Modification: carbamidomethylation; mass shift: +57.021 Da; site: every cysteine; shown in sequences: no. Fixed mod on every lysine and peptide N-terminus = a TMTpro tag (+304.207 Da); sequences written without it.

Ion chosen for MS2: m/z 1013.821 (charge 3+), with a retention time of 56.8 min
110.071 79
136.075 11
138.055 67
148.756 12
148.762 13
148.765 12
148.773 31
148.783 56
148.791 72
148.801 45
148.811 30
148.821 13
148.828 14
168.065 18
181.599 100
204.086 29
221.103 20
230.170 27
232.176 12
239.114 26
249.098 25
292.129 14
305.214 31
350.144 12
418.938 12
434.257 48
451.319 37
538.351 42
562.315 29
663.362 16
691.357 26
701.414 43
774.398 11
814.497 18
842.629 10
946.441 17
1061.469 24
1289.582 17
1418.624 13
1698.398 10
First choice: EQEM[+15.9949]GDDLDQHTNTYQIYSK
P(correct): 0.90
Monoisotopic mass: 3038.4424 Da | Intensity explained: 39% | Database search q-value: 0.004 | From protein: Glycine N-acyltransferase-like protein (Gm4952, Q5FW57) | Residues: 61-80 | Taxon: Mus musculus | Residues the ladder does not order: M4-Q16
Matched peaks:
110.071	imm H
136.075	imm Y
305.214	whole tag
434.257	b1+
451.319	y1+
538.351	y2+
562.315	b2+
663.362	a3+
691.357	b3+
701.414	y3+
774.398	b4-CH4SO+
814.497	y4+
946.441	b6-CH4SO+
1061.469	b7-CH4SO+
1289.582	b9-CH4SO+

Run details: The sample originates from Mus musculus. Sample details: material: liver; mixed channels: liver from 8 mouse strains (129S1/SvImJ, A/J, C57BL/6J, CAST/EiJ, NOD/ShiLtJ, NZO/HlLtJ, PWK/PhJ, WSB/EiJ). Proteins were proteolysed with trypsin. Mass spectrometer Orbitrap Eclipse, fragmentation HCD.